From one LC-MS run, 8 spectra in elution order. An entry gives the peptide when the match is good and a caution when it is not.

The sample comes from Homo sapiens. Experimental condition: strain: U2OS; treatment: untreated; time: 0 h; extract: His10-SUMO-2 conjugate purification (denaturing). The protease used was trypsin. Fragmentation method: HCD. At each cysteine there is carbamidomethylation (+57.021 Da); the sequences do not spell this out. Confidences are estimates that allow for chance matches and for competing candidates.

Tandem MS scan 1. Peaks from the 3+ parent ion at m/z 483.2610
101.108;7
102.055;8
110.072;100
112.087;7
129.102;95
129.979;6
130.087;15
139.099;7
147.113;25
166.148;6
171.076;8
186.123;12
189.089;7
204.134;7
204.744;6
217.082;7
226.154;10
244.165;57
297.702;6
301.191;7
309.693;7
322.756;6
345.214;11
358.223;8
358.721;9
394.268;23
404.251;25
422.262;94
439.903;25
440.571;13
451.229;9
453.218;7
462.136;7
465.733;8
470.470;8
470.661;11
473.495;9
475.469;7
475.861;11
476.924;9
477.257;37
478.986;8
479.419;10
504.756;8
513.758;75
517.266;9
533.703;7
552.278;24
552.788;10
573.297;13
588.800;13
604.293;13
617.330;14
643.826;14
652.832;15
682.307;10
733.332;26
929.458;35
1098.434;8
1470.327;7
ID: RKHPPVESGDTPK
Estimated probability: 0.99
Monoisotopic mass: 1446.7579 Da; Error: +2.2 ppm; From protein: DNA (cytosine-5)-methyltransferase 3A (DNMT3A, Q9Y6K1)
Assigned peaks: 110.072 immonium H, 129.102 y1-H2O, 422.262 b3, 513.758 y10++, 244.165 y2, 477.257 p-H2O+++, 929.458 y9, 733.332 y7, 404.251 b3-H2O, 147.113 y1, 552.278 b10++, 394.268 a3, 130.087 y1-NH3, 604.293 y6, 345.214 y3, 226.154 y2-H2O, 517.266 y5, 358.223 b6++, 102.055 immonium E, 504.756 y10-H2O++, 189.089 int(ES-CO), 101.108 immonium K, 217.082 int(ES), 112.087 immonium R-NH3

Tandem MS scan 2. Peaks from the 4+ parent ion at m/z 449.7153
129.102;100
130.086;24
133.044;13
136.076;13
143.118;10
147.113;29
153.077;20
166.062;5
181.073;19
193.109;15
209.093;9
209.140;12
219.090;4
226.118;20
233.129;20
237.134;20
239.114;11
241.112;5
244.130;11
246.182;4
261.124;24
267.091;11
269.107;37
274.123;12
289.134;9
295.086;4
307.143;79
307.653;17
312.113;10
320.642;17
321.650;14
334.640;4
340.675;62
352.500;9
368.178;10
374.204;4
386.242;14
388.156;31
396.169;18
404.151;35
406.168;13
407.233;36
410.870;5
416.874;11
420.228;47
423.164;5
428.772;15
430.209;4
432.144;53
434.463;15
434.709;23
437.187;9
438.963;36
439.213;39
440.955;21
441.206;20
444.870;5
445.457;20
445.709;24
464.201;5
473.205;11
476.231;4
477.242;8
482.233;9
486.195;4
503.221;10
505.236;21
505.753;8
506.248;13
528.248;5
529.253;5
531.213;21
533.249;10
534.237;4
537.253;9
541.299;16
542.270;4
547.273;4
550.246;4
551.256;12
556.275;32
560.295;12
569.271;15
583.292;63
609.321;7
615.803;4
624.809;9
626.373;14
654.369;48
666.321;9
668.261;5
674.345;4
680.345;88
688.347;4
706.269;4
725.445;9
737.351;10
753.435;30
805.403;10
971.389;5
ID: [+43.0058]-HMHVHTSDKPYICK
Estimated probability: 0.50
Could also be: [+43.0058]-HMHVHTSDKPYLCK, 0.50
I/L variants: identical fragment masses.
Assigned peaks under the best match: 129.102 y1-H2O, 680.345 y5, 307.143 y2, 583.292 y4, 340.675 y5++, 420.228 y3, 556.275 y9++, 147.113 y1, 445.709 p-NH3++++ isotope, 130.086 y1-NH3, 505.236 int(MHVH), 153.077 a1, 445.457 p-NH3++++, 181.073 b1, 133.044 immonium C(cam), 136.076 immonium Y, 416.874 y10+++, 368.178 int(MHV), 312.113 b2, 437.187 int(YIC), 289.134 y2-H2O, 624.809 y10++, 505.753 y8++, 615.803 y10-H2O++, 674.345 y11++, 547.273 y9-H2O++, 534.237 int(PYIC), 550.246 b9-NH3++

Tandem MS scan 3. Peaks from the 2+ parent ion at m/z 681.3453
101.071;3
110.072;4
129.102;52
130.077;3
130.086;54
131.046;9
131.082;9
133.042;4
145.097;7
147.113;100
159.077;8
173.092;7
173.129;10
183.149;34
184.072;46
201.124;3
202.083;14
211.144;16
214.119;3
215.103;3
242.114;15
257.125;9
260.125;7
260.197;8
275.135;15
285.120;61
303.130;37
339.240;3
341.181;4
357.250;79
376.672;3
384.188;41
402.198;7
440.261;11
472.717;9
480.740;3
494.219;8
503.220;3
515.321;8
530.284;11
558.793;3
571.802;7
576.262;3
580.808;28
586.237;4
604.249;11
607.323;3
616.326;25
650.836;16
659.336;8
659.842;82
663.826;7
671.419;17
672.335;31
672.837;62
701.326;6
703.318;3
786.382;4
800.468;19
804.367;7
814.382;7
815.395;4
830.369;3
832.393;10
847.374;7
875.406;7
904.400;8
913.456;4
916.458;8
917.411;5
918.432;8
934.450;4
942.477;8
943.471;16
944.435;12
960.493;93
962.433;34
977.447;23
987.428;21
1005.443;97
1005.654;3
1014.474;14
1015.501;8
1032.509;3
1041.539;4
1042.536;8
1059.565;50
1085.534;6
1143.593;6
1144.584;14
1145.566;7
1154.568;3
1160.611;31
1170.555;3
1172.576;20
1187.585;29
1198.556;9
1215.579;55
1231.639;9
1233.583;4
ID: [+43.0058]-SATVCERGTPIK
Estimated probability: 0.99
Monoisotopic mass: 1360.6769 Da; Error: -0.6 ppm; From protein: Stromal cell-derived factor 2 (SDF2, Q99470)
Assigned peaks: 147.113 y1, 1005.443 b9, 960.493 y8, 357.250 y3, 672.837 p-NH3++, 285.120 b3-H2O, 1215.579 b11, 130.086 y1-NH3, 129.102 y1-H2O, 1059.565 y9, 184.072 b2-H2O, 384.188 b4-H2O, 303.130 b3, 183.149 int(PI-CO), 672.335 p-H2O++, 1160.611 y10, 1187.585 a11, 580.808 y10++, 616.326 y11++, 977.447 a9, 987.428 b9-H2O, 800.468 y7, 671.419 y6, 943.471 y8-NH3, 211.144 int(PI), 275.135 a3, 202.083 b2, 530.284 y9++, 173.129 int(TV-CO), 131.046 b1, 131.082 int(GT-CO), 1198.556 b11-NH3, 1231.639 y11, 942.477 y8-H2O, 159.077 int(GT), 515.321 y5, 494.219 b9-H2O++, 260.197 y2, 1042.536 y9-NH3, 904.400 b8, 847.374 b7, 145.097 int(AT-CO), 571.802 y10-H2O++, 402.198 b4, 173.092 int(AT), 1143.593 y10-NH3, 133.042 immonium C(cam), 201.124 int(TV), 503.220 b9++, 339.240 y3-H2O, 607.323 y11-H2O++

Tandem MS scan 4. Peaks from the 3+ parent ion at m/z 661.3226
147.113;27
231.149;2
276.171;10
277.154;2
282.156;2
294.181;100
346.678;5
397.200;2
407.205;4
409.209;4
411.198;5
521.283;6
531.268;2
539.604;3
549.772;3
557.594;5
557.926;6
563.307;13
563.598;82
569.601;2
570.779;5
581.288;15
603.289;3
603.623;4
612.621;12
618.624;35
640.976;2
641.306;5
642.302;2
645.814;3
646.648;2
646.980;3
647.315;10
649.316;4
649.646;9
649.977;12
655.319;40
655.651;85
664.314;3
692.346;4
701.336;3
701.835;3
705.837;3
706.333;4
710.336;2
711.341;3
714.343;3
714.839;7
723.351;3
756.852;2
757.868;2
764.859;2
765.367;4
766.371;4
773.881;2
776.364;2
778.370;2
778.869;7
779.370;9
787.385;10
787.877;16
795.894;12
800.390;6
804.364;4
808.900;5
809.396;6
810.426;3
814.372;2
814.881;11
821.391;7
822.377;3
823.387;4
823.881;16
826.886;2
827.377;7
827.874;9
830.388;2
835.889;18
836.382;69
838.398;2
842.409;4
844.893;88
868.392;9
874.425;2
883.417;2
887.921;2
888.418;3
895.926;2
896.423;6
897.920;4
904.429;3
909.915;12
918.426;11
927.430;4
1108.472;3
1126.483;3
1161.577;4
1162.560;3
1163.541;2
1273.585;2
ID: YSRREEYRGFTQDFK
Estimated probability: 0.99
Monoisotopic mass: 1980.9442 Da; Error: +0.9 ppm; From protein: U4/U6.U5 tri-snRNP-associated protein 1 (SART1, O43290)
Assigned peaks: 294.181 y2, 844.893 b13++, 655.651 p-NH3+++, 836.382 b13-NH3++, 655.319 p-H2O+++, 147.113 y1, 835.889 b13-H2O++, 581.288 y9++, 563.307 b4, 909.915 b14-NH3++, 918.426 b14++, 787.385 b12++, 276.171 y2-H2O, 779.370 y12-H2O++, 778.869 b12-NH3++, 821.391 b6, 714.839 b11-NH3++, 411.198 b6++, 346.678 b5++, 570.779 b8++, 692.346 b5, 804.364 b6-NH3, 842.409 y7, 1161.577 y9, 409.209 y3, 407.205 b3, 645.814 y10++, 701.835 y11-H2O++ isotope, 723.351 b11++, 701.336 y11-H2O++, 714.343 b11-H2O++, 664.314 b10-NH3++, 277.154 y2-NH3, 282.156 b4++, 778.370 b12-H2O++, 1273.585 y10-NH3, 710.336 y11++

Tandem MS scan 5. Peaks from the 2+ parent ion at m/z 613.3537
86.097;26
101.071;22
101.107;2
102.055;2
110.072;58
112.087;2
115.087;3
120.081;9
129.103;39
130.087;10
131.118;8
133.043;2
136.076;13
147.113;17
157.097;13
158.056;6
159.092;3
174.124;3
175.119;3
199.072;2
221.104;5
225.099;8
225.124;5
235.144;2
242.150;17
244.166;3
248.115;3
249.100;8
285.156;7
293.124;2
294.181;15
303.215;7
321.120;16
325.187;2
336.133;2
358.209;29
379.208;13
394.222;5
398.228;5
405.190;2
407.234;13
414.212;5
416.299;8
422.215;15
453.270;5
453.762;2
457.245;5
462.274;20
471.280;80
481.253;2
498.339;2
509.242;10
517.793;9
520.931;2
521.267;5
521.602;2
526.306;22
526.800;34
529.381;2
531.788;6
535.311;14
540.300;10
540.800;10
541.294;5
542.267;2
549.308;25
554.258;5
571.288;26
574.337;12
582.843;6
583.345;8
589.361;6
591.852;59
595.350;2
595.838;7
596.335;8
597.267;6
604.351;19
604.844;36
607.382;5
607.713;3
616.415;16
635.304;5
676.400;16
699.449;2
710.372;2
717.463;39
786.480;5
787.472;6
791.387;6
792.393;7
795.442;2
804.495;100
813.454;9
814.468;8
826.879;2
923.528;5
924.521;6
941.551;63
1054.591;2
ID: [+43.0058]-LQHSTSILRK
Estimated probability: 0.99
Monoisotopic mass: 1224.6939 Da; Error: -0.8 ppm; From protein: IQ motif and SEC7 domain-containing protein 1 (IQSEC1, Q6DN90)
Assigned peaks: 804.495 y7, 471.280 y8++, 941.551 y8, 110.072 immonium H, 129.103 a1, 717.463 y6, 604.844 p-NH3++, 526.800 y9-NH3++, 86.097 immonium L/I, 101.071 immonium Q, 526.306 y9-H2O++, 462.274 y8-H2O++, 604.351 p-H2O++, 147.113 y1, 616.415 y5, 422.215 b3, 535.311 y9++, 157.097 b1, 540.800 b9++ isotope, 130.087 y1-NH3, 540.300 b9++, 225.099 int(HS), 416.299 y3, 285.156 b2, 303.215 y2, 787.472 y7-NH3, 531.788 b9-NH3++, 924.521 y8-NH3, 394.222 a3, 786.480 y7-H2O, 699.449 y6-H2O, 112.087 immonium R-NH3, 405.190 b3-NH3, 529.381 y4, 101.107 immonium K

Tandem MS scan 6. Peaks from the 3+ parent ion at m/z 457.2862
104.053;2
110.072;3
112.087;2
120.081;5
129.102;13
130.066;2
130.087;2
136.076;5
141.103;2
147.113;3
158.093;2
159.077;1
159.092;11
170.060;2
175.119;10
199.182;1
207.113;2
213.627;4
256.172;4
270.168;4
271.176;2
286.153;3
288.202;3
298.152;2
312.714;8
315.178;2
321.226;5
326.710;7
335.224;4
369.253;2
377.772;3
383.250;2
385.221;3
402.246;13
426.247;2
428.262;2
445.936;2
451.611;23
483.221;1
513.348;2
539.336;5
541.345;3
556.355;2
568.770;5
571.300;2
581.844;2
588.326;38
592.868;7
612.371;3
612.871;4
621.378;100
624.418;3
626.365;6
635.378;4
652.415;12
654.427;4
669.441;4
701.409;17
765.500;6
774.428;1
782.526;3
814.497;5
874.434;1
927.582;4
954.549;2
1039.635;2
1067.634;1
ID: KGTRIIIWNLR
Estimated probability: 0.99
Monoisotopic mass: 1368.8354 Da; Error: +1.0 ppm; From protein: MORC family CW-type zinc finger protein 3 (MORC3, Q14149)
Assigned peaks: 621.378 y10++, 588.326 y4, 451.611 p-NH3+++, 701.409 y5, 402.246 y3, 652.415 b6-NH3, 159.092 immonium W, 175.119 y1, 592.868 y9++, 326.710 b6-NH3++, 765.500 b7-NH3, 814.497 y6, 539.336 b5-NH3, 927.582 y7, 612.871 y10-NH3++, 270.168 b5-NH3++, 669.441 b6, 335.224 b6++, 213.627 b4-NH3++, 288.202 y2, 286.153 y4-NH3++, 385.221 y3-NH3, 782.526 b7, 612.371 y10-H2O++, 428.262 int(GTRI), 315.178 int(GTR), 383.250 b7-NH3++, 571.300 y4-NH3, 112.087 immonium R-NH3, 271.176 y2-NH3, 556.355 b5, 158.093 y1-NH3, 426.247 b4-NH3, 159.077 int(GT)

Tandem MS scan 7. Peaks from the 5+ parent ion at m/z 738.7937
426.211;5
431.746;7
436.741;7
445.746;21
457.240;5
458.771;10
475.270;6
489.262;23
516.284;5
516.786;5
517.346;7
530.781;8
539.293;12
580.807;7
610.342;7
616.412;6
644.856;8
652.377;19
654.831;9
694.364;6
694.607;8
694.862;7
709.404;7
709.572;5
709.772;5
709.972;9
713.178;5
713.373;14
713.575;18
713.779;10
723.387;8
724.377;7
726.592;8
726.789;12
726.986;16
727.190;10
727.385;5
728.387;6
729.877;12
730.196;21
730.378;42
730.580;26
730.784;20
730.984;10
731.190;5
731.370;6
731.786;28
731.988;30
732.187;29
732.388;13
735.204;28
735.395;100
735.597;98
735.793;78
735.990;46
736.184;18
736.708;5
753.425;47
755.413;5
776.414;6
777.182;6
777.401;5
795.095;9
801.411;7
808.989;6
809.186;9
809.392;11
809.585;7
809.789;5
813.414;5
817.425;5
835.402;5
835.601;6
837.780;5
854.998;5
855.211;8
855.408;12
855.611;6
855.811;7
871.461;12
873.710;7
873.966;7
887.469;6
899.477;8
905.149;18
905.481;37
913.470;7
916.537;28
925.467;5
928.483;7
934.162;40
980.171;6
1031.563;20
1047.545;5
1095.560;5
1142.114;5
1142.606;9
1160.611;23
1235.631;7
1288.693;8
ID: [+43.0058]-RPELLTHSTTEVTQPRTNTPVKEDWNVRITK
Estimated probability: 0.99
Monoisotopic mass: 3688.9285 Da; Error: +1.0 ppm; From protein: General transcription factor II-I (GTF2I, P78347)
Assigned peaks: 735.395 p-NH3^5, 735.597 p-NH3^5 isotope, 735.793 p-NH3^5 2nd isotope, 753.425 b6, 735.990 p-NH3^5 3rd isotope, 934.162 y24+++, 905.481 y23+++ isotope, 916.537 y7, 489.262 b8++, 1160.611 y9, 445.746 b7++, 1031.563 y8, 652.377 b5, 905.149 y23+++, 539.293 b4, 871.461 y22+++, 458.771 y7++, 654.831 b11++, 1142.606 y9-H2O, 1288.693 y10, 644.856 y10++, 530.781 b9-H2O++, 436.741 b7-H2O++, 801.411 b21+++, 580.807 y9++, 517.346 y4, 616.412 y5, 516.786 y8++ isotope, 516.284 y8++, 426.211 b3, 1142.114 y19++, 925.467 b24+++, 837.780 y21+++

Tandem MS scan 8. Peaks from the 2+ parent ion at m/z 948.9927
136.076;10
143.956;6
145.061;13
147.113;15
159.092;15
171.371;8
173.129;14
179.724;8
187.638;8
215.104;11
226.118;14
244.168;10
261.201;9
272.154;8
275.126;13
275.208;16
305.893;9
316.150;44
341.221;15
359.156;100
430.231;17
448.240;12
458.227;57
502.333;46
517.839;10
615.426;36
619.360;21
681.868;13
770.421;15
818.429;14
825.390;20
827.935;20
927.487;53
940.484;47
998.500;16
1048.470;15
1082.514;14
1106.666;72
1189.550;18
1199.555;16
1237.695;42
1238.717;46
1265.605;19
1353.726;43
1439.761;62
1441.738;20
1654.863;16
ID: [+43.0058]-TVDVSDMGPSHIINIKK
Estimated probability: 0.90
Monoisotopic mass: 1895.9775 Da; Error: -3.5 ppm; From protein: DNA-directed RNA polymerase III subunit RPC4 (POLR3D, P05423)
Assigned peaks: 359.156 b3, 1106.666 y10, 1439.761 y13, 458.227 b4, 940.484 p-NH3++, 502.333 y4, 1237.695 y11, 615.426 y5, 619.360 y11++, 430.231 a4, 275.208 y2, 147.113 y1, 341.221 int(IIN), 818.429 y15-H2O++, 226.118 b2-H2O, 145.061 b1, 215.104 int(VD)